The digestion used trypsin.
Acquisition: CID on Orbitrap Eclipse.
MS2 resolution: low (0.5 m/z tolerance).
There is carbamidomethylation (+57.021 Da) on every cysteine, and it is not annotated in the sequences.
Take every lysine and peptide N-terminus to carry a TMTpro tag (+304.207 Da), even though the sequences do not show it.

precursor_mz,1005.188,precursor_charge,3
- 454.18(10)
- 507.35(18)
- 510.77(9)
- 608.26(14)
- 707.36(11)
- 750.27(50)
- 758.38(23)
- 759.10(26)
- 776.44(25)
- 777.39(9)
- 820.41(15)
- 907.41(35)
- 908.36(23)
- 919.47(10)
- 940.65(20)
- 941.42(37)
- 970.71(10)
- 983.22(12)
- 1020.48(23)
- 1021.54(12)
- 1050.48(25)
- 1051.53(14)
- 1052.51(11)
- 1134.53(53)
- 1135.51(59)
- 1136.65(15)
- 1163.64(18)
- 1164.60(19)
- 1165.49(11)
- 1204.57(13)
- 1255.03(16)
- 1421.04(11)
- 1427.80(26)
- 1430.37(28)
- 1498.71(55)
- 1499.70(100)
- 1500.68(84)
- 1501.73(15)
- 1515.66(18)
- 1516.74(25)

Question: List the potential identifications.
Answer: SDTPAMLNPANVPTHLMVLCCVLR (99%)

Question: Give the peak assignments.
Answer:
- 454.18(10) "b6²⁺"
- 507.35(18) "b2"
- 510.77(9) "b7²⁺"
- 608.26(14) "b3"
- 707.36(11) "y5"
- 750.27(50) "y12²⁺"
- 758.38(23) "b5-H2O or b12²⁺"
- 759.10(26) "n/a"
- 776.44(25) "b5"
- 777.39(9) "b5 M+1"
- 820.41(15) "y6"
- 907.41(35) "b6"
- 908.36(23) "b6 M+1"
- 919.47(10) "y7"
- 940.65(20) "y16²⁺"
- 941.42(37) "n/a"
- 970.71(10) "n/a"
- 983.22(12) "n/a"
- 1020.48(23) "b7"
- 1021.54(12) "b7 M+1"
- 1050.48(25) "y8"
- 1051.53(14) "y8 M+1"
- 1052.51(11) "n/a"
- 1134.53(53) "b8"
- 1135.51(59) "n/a"
- 1136.65(15) "n/a"
- 1163.64(18) "y9"
- 1164.60(19) "n/a"
- 1165.49(11) "n/a"
- 1204.57(13) "n/a"
- 1255.03(16) "n/a"
- 1421.04(11) "n/a"
- 1427.80(26) "n/a"
- 1430.37(28) "n/a"
- 1498.71(55) "y12"
- 1499.70(100) "n/a"
- 1500.68(84) "n/a"
- 1501.73(15) "n/a"
- 1515.66(18) "b12"
- 1516.74(25) "n/a"

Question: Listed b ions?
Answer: b2, b3, b5, b6, b7, b8 and b12.

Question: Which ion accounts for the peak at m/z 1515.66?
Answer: m/z 1515.66 is assigned as b12, that is, the first 12 residues (SDTPAMLNPANV), charge 1+.

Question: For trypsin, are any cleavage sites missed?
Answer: None present.

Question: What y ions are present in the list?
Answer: y5, y6, y7, y8, y9, y12 and y16.